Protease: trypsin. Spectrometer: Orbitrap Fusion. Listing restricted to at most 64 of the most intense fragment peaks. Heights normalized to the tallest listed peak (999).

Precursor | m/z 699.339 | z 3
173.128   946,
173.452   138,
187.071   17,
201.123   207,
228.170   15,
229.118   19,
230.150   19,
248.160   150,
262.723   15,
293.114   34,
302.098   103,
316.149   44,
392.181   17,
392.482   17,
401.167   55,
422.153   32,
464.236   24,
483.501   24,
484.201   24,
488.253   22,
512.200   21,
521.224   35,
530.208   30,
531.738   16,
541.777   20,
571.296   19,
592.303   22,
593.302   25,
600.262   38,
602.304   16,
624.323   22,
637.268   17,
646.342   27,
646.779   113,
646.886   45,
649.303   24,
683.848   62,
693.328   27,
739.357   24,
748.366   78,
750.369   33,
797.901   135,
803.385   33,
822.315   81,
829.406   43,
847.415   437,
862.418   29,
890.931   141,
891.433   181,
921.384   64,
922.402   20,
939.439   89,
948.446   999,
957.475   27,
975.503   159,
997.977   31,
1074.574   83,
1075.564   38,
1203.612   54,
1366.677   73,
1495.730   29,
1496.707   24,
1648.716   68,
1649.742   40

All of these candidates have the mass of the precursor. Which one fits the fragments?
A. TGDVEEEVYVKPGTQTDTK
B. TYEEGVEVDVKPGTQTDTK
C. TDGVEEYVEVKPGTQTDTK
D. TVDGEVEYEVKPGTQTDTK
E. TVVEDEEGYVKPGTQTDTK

It is D, TVDGEVEYEVKPGTQTDTK. Compare the matched b and y ions: 12 for A, 10 for B, 14 for C, 22 for D and 12 for E.

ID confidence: 99%
Ion assignments:
948.446 y17++
173.128 a2
847.415 y8
201.123 b2
891.433 y16++ iso1
975.503 y9
248.160 y2
890.931 y16++
797.901 y14++
302.098 int. DGE
939.439 y17-H2O++
1074.574 y10
748.366 y13++
1366.677 y12
683.848 y12++
401.167 int. VDGE
1203.612 y11
316.149 b3
829.406 y8-H2O
600.262 int. PGTQTD
521.224 int. EVEY
293.114 int. EY
750.369 y7
422.153 int. EYE
997.977 y18++
862.418 y15++
1495.730 y13
693.328 y6
593.302 y11-H2O++
739.357 y13-H2O++
484.201 b5-H2O
464.236 y4
488.253 y9++
592.303 y5
229.118 int. EV
230.150 y2-H2O
392.181 int. VEY
187.071 int. GE
602.304 y11++
228.170 int. VK